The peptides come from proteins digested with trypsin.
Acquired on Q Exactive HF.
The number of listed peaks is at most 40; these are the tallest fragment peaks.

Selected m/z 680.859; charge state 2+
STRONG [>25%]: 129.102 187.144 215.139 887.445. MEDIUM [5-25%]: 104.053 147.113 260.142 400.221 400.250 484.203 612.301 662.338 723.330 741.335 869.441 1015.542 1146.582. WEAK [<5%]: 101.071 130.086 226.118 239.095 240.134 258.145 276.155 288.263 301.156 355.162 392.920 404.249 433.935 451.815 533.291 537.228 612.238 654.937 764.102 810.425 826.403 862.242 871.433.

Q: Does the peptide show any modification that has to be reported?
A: Nope.

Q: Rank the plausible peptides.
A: TLMKPQEEKEK [firm, 99%]

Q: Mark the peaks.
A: 101.071 is Q immonium; 104.053 is M immonium; 129.102 is y1-H2O; 130.086 is y1-NH3; 147.113 is y1; 187.144 is a2; 215.139 is b2; 226.118 is int PQ; 258.145 is y2-H2O; 260.142 is int MK; 276.155 is y2; 355.162 is int PQE; 404.249 is y3; 484.203 is int PQEE; 533.291 is y4; 612.301 is int PQEEK; 662.338 is y5; 741.335 is int PQEEKE; 810.425 is b7-H2O; 869.441 is y7-H2O; 887.445 is y7; 1015.542 is y8; 1146.582 is y9

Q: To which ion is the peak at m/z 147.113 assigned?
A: The ion at m/z 147.113 is y1, corresponding to the last residue (K), charge 1+.

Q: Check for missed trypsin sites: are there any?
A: 1 in total, after K9.

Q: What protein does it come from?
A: Glutathione S-transferase class-mu 28 kDa isozyme (GST28, P09792), residues 112 to 122 (not unique: other genes encoding it, 2).

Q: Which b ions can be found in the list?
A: b2.